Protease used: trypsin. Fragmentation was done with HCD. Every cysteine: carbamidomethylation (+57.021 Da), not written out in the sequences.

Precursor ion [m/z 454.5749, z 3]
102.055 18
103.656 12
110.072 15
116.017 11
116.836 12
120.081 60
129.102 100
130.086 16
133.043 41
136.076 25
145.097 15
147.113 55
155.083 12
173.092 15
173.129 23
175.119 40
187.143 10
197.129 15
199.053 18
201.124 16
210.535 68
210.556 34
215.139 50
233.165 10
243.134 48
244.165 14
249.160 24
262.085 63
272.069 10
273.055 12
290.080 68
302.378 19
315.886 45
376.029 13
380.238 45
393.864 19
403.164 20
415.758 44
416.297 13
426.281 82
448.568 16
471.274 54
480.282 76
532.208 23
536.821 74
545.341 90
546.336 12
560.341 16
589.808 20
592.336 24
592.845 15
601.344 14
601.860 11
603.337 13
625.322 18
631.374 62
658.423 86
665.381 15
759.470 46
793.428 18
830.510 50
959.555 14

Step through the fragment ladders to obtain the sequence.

The precursor ion at m/z 454.5749 carries charge 3+, so its neutral mass is 1360.703 Da.

With water plus a proton (19.018) as the starting point, the y ladder from the C-terminus reads:
y1 147.113: +128.095 = K
y3 416.297: +269.184 = a gap (could be L/I + R, in either order)
y4 545.341: +129.044 = E
y5 658.423: +113.082 = L/I
y6 759.470: +101.047 = T
y7 830.510: +71.040 = A
y8 959.555: +129.045 = E
From the final y ion to the full peptide (MH+): 402.16 = a gap of unknown composition

b ladder as read from the N-terminus, with a proton (1.007) as the base:
b2 290.080: +289.073 = a gap (could be C(+57.02) + E, in either order)
b3 403.164: +113.084 = L/I
b4 532.208: +129.044 = E

The steps fix [289.073]LEATLE[269.184]K, where a mass stands for residues that they leave open. Mass does not tell L from I, so L stands for either.

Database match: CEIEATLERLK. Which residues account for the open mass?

Gap 289.073 -> C(cam)E (289.073)
Gap 269.184 -> RL (269.185)
Peptide mass: 1360.702 Da (calculated).

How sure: 0.99
What each peak is: 129.102: y1-H2O; 545.341: y4; 658.423: y5; 480.282: y8^2; 536.821: y9^2; 290.080: b2; 262.085: a2; 147.113: y1; 471.274: y8-H2O^2; 830.510: y7; 215.139: int TL; 243.134: int EI; 759.470: y6; 380.238: y6^2; 415.758: y7^2; 133.043: a1; 592.336: y10-H2O^2; 532.208: b4; 403.164: b3; 102.055: imm(E); 448.568: precursor-H2O^3; 130.086: y1-NH3; 145.097: int AT-CO; 197.129: int TL-H2O; 173.092: int AT; 959.555: y8; 601.344: y10^2; 416.297: y3; 155.083: int AT-H2O; 187.143: int TL-CO; 272.069: b2-H2O